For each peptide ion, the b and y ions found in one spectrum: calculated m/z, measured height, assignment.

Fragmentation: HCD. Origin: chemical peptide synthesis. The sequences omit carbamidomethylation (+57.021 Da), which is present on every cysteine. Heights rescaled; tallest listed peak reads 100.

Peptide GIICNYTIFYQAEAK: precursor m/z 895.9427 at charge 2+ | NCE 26
147.113 / 8 y1
218.150 / 8 y2
284.197 / 31 b3
418.230 / 15 y4
546.288 / 23 y5
709.352 / 38 y6
754.348 / 54 y12(2+)
810.890 / 31 y13(2+)
856.420 / 92 y7
969.504 / 62 y8
1070.552 / 100 y9
1233.615 / 69 y10
1347.658 / 46 y11
1507.689 / 31 y12

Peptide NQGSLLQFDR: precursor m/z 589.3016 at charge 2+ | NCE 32
175.119 / 15 y1
243.109 / 23 b2
290.146 / 5 y2
300.130 / 5 b3
387.162 / 2 b4
437.214 / 18 y3
565.273 / 35 y4
678.357 / 41 y5
791.441 / 19 y6
878.473 / 21 y7
935.495 / 100 y8
1063.553 / 1 y9

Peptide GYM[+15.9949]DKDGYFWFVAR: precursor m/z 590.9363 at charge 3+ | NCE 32
175.119 / 15 y1
221.092 / 5 b2
246.156 / 13 y2
246.650 / 4 y4(2+)
339.690 / 3 y5(2+)
345.224 / 34 y3
368.127 / 1 b3
492.293 / 100 y4
611.249 / 4 b5
644.827 / 1 y10(2+)
678.372 / 79 y5
702.341 / 1 y11(2+)
726.276 / 10 b6
775.858 / 12 y12(2+)
783.298 / 6 b7
825.441 / 21 y6
946.361 / 17 b8
988.504 / 1 y7
1045.525 / 7 y8
1093.430 / 13 b9
1160.552 / 6 y9

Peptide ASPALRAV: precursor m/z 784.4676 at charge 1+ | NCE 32
256.129 / 12 b3
327.166 / 48 b4
345.224 / 14 y3
440.250 / 27 b5
596.352 / 100 b6
626.398 / 23 y6
667.389 / 30 b7

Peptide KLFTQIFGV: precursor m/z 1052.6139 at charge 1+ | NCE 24
389.255 / 2 b3
618.361 / 22 b5
664.366 / 7 y6
731.445 / 100 b6
811.435 / 5 y7
878.513 / 93 b7
924.519 / 6 y8
935.535 / 30 b8

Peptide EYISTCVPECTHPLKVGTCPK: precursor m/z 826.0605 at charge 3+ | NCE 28
244.166 / 5 y2
293.113 / 42 b2
406.197 / 6 b3
493.229 / 3 b4
562.265 / 5 y5
699.355 / 5 y12(2+)
763.876 / 2 y13(2+)
812.403 / 100 y14(2+)
861.937 / 23 y15(2+)
941.952 / 31 y16(2+)
992.476 / 21 y17(2+)
999.566 / 8 y9
1035.992 / 61 y18(2+)
1036.993 / 40 b18(2+)
1092.534 / 10 y19(2+)

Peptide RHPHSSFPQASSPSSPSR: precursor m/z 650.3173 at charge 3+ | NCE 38
175.119 / 12 y1
264.643 / 24 b4(2+)
294.167 / 45 b2
308.159 / 20 b5(2+)
315.664 / 16 y6(2+)
351.675 / 33 b6(2+)
359.204 / 8 y3
425.209 / 36 b7(2+)
446.236 / 8 y4
473.736 / 12 b8(2+)
528.279 / 28 b4
533.268 / 23 y5
537.765 / 27 b9(2+)
550.770 / 10 y11(2+)
615.311 / 11 b5
630.321 / 94 y6
702.343 / 13 b6
717.353 / 40 y7
804.385 / 93 y8
849.411 / 90 b7
875.422 / 100 y9
1003.480 / 37 y10
1074.523 / 10 b9
1100.533 / 53 y11

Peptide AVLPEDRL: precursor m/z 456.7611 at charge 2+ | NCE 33
171.113 / 33 b2
284.197 / 2 b3
288.203 / 9 y2
315.166 / 46 y5(2+)
371.708 / 3 y6(2+)
403.230 / 15 y3
532.273 / 17 y4
629.325 / 100 y5
742.409 / 22 y6